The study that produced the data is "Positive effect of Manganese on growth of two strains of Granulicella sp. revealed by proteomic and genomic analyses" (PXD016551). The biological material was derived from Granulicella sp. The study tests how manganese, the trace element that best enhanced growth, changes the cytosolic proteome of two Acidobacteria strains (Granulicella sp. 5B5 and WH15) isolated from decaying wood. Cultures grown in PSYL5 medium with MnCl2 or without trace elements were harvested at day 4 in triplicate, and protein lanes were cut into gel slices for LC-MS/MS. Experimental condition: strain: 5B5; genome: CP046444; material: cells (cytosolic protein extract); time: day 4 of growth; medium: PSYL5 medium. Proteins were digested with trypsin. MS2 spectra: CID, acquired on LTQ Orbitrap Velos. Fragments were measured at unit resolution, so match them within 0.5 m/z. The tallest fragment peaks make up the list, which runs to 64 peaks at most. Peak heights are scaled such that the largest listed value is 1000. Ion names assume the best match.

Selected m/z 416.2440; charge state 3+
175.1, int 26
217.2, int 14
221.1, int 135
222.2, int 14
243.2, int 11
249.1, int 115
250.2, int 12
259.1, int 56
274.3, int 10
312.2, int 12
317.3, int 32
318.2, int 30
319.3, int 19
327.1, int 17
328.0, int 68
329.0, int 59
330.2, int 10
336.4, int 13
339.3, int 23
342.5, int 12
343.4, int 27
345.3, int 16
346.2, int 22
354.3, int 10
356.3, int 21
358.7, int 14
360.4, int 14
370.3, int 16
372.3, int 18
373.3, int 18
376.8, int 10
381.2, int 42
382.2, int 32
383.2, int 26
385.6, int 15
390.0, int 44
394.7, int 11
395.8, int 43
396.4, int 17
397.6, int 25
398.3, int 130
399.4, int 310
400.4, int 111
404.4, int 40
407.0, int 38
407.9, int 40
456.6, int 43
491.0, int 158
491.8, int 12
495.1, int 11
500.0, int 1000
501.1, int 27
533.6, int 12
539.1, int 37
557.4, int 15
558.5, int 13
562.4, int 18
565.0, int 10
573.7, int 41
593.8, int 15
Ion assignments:
- 500.0: y9++
- 399.4: y7++
- 491.0: y9-H2O++
- 221.1: a2+
- 249.1: b2+
- 343.4: y6++
- 175.1: y1+
First choice: TFSIIKPDAVR
Estimated confidence: confident
Mods: none; Intensity explained: 55%; Cleavages seen: 4 of 10; Order not shown by the fragments: T1-F2, S3-I4, K6-V10